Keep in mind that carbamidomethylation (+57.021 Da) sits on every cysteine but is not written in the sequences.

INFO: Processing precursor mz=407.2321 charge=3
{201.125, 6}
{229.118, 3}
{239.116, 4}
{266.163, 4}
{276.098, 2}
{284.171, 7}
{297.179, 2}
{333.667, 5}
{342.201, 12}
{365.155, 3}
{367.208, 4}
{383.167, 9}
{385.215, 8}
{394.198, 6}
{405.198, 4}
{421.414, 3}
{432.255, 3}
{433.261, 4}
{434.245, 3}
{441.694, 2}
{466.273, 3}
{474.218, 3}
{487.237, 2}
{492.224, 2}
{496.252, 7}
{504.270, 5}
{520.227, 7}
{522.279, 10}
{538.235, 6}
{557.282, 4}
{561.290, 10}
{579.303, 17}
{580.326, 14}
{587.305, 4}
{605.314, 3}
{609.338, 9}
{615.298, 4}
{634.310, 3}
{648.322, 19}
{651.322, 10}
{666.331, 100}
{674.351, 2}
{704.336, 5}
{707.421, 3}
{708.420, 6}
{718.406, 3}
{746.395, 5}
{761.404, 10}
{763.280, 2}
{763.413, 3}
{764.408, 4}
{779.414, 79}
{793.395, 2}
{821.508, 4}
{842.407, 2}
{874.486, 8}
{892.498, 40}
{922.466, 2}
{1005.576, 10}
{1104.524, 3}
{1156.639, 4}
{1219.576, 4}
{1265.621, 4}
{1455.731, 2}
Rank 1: VDILISGHTHK
Est. probability: 0.99
Next best: nothing close
Modified residues: none; Calculated monoisotopic mass: 1218.6721 Da; Error: +2.0 ppm; Share of listed intensity explained: 67%; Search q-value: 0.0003; Source protein: Vacuolar protein sorting-associated protein 29 (Vps29, Q9QZ88); Location: 108-118; Taxon: Mus musculus; Observed mass: 1218.674 Da; Cleavage: one end was not made by the enzyme; Residues the ladder does not order: V1-D2, H10-K11
Labelled peaks: 201.125 -> int(IS), 229.118 -> int(DI), 266.163 -> y2-H2O, 284.171 -> y2, 333.667 -> y6++, 342.201 -> int(DIL), 367.208 -> y3-H2O, 383.167 -> int(SGHT), 385.215 -> y3, 504.270 -> y4-H2O, 522.279 -> y4, 561.290 -> y5-H2O, 579.303 -> y5, 648.322 -> y6-H2O, 666.331 -> y6, 761.404 -> y7-H2O, 779.414 -> y7, 874.486 -> y8-H2O, 892.498 -> y8, 1005.576 -> y9

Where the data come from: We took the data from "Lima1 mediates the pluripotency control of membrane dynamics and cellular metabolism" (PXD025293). The sample was taken from Mus musculus. Conditions of this sample: treatment: proximity-dependent biotinylation of Lima1 interactors; extract: anti-biotin antibody enrichment of biotinylated peptides. Proteins were subjected to digestion with trypsin. Analysis was carried out on timsTOF Pro. Multiply charged fragments may be listed at their singly charged m/z, since the data were charge-deconvoluted.